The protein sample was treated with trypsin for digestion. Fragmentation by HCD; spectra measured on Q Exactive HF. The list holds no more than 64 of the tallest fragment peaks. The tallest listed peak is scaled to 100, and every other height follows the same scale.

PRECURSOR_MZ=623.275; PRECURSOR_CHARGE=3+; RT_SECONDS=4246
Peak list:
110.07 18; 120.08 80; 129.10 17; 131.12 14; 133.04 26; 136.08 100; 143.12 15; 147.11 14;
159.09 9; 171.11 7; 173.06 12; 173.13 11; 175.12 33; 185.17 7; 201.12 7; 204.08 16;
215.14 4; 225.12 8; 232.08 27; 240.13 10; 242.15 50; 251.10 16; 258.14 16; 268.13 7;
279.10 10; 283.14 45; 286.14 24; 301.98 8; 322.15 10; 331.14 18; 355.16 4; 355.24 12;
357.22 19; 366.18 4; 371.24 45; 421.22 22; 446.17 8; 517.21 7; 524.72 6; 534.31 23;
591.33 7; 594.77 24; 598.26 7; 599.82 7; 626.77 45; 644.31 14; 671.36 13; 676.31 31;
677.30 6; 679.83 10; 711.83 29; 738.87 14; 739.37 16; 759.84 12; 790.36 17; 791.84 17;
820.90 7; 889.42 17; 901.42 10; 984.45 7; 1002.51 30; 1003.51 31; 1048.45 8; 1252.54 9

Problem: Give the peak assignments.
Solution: y_1 +R = 175.12, y_3 +PV = 371.24, y_4 +Y = 534.31, y_5 +H = 671.36, y_7 +DD = 901.42, y_8 +M[+15.9949] = 1048.45, y_8 2+ = 524.72, y_9 2+ +F = 598.26, y_10 +G = 1252.54, y_10 2+ = 626.77, y_11 2+ +V = 676.31, y_12 2+ +A = 711.83, y_13 2+ +C[+57.0215] = 791.84, b_2 +N[+0.9840]G = 173.06, b_3 +L = 286.14, b_4 +C[+57.0215] = 446.17, b_5 +A = 517.21, y_8-CH4SO = 984.45, y_10-CH4SO 2+ = 594.77, y_11-CH4SO 2+ = 644.31, y_12-CH4SO 2+ = 679.83, y_13-CH4SO 2+ = 759.84, b_3-H2O = 268.13, a_3 = 258.14, int GL-CO = 143.12, int GL = 171.11, int C[+57.0215]A-CO = 204.08, int C[+57.0215]A = 232.08, int GLC[+57.0215] = 331.14, immonium H = 110.07, immonium F = 120.08, immonium C(cam) = 133.04, immonium Y = 136.08

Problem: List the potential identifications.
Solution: N[+0.9840]GLC[+57.0215]AVGFM[+15.9949]DDHYPVR 98%

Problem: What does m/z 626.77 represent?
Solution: m/z 626.77 corresponds to y_10 2+, i.e. the last 10 residues (GFMDDHYPVR), charge 2+.

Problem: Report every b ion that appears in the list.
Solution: b2, b3, b4 and b5.

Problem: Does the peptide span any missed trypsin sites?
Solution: Missed cleavages: none.